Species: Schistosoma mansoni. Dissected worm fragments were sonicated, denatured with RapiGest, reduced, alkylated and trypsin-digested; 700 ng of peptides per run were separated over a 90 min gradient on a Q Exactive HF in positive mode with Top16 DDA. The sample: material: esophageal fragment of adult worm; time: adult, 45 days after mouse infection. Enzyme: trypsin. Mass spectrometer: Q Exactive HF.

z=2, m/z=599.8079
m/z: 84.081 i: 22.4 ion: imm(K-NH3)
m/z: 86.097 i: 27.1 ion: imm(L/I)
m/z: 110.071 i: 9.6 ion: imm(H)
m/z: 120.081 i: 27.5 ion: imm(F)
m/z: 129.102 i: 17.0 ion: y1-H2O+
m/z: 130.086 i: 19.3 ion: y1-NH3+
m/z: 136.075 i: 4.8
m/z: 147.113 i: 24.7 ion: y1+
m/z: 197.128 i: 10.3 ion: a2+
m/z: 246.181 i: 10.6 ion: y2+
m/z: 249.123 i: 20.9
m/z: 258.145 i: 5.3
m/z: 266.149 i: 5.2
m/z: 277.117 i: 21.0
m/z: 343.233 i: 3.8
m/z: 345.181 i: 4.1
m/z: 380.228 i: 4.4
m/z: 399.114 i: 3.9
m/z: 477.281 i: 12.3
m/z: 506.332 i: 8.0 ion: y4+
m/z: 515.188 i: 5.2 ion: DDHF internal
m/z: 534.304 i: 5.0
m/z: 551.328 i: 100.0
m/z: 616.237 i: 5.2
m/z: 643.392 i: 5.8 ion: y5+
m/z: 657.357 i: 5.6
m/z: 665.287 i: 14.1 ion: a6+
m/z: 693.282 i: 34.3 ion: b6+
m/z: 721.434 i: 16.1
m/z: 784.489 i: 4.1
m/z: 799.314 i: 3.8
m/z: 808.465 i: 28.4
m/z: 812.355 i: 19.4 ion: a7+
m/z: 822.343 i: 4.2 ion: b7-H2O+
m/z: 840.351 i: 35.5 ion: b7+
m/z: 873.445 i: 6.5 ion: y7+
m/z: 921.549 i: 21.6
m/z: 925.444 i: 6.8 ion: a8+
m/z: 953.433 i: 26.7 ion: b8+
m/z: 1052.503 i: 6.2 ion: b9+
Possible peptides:
- (-17.03)-QLTDDHFIVK (0.99)
Chemical formula: C55H83N13O17 | Error: -1.5 ppm | Intensity explained: 55% | Bond coverage: 6 of 9 | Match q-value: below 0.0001 | Protein match: Putative 26s protease regulatory subunit S10b (G4VTJ6)